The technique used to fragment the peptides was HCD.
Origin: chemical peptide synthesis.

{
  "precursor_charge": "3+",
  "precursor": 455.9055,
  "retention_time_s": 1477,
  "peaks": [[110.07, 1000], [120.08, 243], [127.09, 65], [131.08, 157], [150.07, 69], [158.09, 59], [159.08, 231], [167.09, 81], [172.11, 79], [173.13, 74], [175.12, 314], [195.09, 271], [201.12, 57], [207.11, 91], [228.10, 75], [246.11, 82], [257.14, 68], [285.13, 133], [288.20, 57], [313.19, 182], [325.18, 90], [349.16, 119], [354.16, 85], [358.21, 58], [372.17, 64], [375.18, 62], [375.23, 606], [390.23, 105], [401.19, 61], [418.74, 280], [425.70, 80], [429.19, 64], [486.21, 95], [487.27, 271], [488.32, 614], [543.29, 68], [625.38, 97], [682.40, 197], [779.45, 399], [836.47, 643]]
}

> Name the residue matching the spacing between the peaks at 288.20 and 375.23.
Gap 87.03: serine (S), residue mass 87.03.

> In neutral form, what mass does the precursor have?
1364.695 Da, from (m/z − 1.00728) × 3.

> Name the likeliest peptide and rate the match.
TGSFHGPGHISLR - very strong, 99%

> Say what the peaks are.
- imm H, 110.07
- y8, 836.47
- y4, 488.32
- y3, 375.23
- y7, 779.45
- y1, 175.12
- y8^2, 418.74
- y9^2, 487.27
- internal-HG, 195.09
- imm F, 120.08
- b2, 159.08
- y6, 682.40
- y5^2, 313.19
- a2, 131.08
- internal-FH, 285.13
- internal-HGPG, 349.16
- y7^2, 390.23
- y5, 625.38
- internal-SFH-18, 354.16
- b3, 246.11
- internal-HG-28, 167.09
- b3-18, 228.10
- internal-IS-28, 173.13
- internal-FH-28, 257.14
- internal-SFH, 372.17
- internal-GSFH, 429.19
- y1-17, 158.09
- y3-17, 358.21
- internal-IS, 201.12
- y2, 288.20

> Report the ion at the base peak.
m/z 110.07 = imm H; the immonium ion of histidine.

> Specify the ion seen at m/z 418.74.
mz=418.74; ion=y8^2; description=the last 8 residues (GPGHISLR), charge 2+

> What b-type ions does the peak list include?
b2 and b3.